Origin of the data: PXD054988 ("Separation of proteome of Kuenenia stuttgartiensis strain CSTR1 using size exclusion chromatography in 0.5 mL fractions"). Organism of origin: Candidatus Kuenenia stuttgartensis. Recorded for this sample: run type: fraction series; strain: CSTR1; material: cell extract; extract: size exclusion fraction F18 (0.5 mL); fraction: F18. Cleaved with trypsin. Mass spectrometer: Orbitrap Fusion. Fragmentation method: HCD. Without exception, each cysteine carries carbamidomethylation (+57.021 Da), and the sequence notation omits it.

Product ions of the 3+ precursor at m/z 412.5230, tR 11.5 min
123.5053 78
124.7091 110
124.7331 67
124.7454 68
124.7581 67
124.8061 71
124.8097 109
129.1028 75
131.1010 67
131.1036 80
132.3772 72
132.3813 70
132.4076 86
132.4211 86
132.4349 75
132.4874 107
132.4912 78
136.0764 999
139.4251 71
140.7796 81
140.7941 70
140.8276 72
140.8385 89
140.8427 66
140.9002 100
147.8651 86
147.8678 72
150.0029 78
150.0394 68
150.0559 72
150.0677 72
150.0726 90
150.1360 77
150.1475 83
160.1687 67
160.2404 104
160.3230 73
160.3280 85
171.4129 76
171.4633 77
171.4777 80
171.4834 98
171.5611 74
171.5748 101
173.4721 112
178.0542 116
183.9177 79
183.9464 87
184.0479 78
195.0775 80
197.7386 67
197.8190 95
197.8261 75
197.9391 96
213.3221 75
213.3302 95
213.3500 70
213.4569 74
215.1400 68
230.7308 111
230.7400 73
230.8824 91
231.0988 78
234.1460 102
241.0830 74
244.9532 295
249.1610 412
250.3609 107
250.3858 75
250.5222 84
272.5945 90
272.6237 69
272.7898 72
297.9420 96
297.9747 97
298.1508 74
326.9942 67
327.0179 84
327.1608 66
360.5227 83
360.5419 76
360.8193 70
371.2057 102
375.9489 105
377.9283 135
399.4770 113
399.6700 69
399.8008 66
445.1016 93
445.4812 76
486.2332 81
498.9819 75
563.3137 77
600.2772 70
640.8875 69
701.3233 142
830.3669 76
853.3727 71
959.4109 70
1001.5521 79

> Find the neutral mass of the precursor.
The calculation (m/z − 1.00728) × 3 returns 1234.547 Da.

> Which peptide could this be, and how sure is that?
YIEETNDHSK, high, 99%

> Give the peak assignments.
129.1028	y1-H2O+
136.0764	immonium Y
234.1460	y2+
249.1610	a2+
371.2057	y3+
486.2332	y4+
600.2772	y5+
701.3233	y6+
830.3669	y7+
959.4109	y8+

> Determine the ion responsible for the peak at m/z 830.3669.
Assignment for m/z 830.3669: y7+, i.e. the last 7 residues (ETNDHSK), charge 1+.

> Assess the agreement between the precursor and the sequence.
We calculate m/z 412.5228, so the error is +0.5 ppm.